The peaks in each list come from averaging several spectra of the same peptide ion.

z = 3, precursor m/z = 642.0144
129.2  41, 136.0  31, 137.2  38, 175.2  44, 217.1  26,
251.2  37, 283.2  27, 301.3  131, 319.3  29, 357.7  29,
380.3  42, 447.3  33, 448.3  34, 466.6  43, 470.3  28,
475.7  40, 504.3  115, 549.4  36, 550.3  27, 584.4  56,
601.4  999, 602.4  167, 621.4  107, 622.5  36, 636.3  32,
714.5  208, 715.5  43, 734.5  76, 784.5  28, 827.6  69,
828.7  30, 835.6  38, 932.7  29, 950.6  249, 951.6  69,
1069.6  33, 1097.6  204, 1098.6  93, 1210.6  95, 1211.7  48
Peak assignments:
mz,ion
175.2,y1
251.2,b2
301.3,y6++ or y3-H2O
319.3,y3
357.7,y7++
380.3,b3
447.3,y4
504.3,y5
549.4,b10++
584.4,y6-NH3
601.4,y6
602.4,y6 iso1
621.4,b6
622.5,b6 iso1
714.5,y7
715.5,y7 iso1
734.5,b7
827.6,y8
828.7,y8 iso1
835.6,b8
950.6,b9
951.6,b9 iso1
1097.6,b10
1098.6,b10 iso1
1210.6,b11
1211.7,b11 iso1
Proposed peptide: LHELGALTDFLLPGQGSR, 99%
Chemical formula: C86H138N24O26 | Explained intensity: 87% | Bond coverage: 13 of 17

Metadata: organism=Zea mays. Peptide fragmentation: HCD. Fragment m/z values are accurate only to about 0.5.